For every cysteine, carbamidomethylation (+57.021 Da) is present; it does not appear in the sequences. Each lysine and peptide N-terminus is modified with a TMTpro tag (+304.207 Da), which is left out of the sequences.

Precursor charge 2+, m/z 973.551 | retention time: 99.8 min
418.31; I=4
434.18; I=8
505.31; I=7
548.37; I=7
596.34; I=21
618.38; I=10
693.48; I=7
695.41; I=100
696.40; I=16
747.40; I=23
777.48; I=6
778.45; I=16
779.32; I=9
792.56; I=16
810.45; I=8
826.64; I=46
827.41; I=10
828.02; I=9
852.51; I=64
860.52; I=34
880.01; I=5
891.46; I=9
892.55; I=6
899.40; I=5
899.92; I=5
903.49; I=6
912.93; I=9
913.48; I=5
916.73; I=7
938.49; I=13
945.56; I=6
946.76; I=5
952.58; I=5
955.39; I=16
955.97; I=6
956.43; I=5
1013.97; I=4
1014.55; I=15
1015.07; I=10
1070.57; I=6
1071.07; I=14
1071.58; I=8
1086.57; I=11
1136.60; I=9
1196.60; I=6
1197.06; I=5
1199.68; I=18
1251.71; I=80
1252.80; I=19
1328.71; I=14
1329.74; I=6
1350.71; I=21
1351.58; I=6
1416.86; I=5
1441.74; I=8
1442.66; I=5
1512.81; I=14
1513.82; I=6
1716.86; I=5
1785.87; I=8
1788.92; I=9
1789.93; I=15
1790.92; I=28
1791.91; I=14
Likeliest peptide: EALELLYDVPLGPGR (confident, 99%)
PTMs: only the fixed ones; Theoretical neutral mass: 1945.0845 Da; Share of listed intensity explained: 52%; Source protein: 4-alpha-glucanotransferase (KY5_2788c, A0A291Q8G0); Residues: 275-289; Species: Streptomyces formicae; Measured neutral mass: 1945.087 Da; Residues the ladder does not order: L6-Y7, P10-R15
Peak assignments: 434.18 b(1), 505.31 b(2), 596.34 y(6), 618.38 b(3), 695.41 y(7), 696.40 y(7) isotope, 747.40 b(4), 810.45 y(8), 860.52 b(5), 945.56 a(6), 955.39 y(9)-H2O or b(6)-H2O, 1086.57 y(10), 1136.60 b(7), 1199.68 y(11), 1251.71 b(8), 1252.80 b(8) isotope, 1328.71 y(12), 1329.74 y(12) isotope, 1350.71 b(9), 1351.58 b(9) isotope, 1441.74 y(13), 1442.66 y(13) isotope, 1512.81 y(14), 1513.82 y(14) isotope

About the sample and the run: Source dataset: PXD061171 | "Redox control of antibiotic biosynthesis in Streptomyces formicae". Taxonomy: Streptomyces formicae. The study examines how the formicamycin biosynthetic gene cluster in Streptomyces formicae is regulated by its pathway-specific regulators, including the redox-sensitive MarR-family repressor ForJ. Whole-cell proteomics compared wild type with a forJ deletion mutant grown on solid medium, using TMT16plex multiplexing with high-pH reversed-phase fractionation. Conditions of this sample: material: whole-cell biomass; medium: SFM agar; time: 5 days growth. The peptides come from proteins digested with trypsin. Data were collected with CID fragmentation on Orbitrap Eclipse. MS2 resolution: low (0.5 m/z tolerance).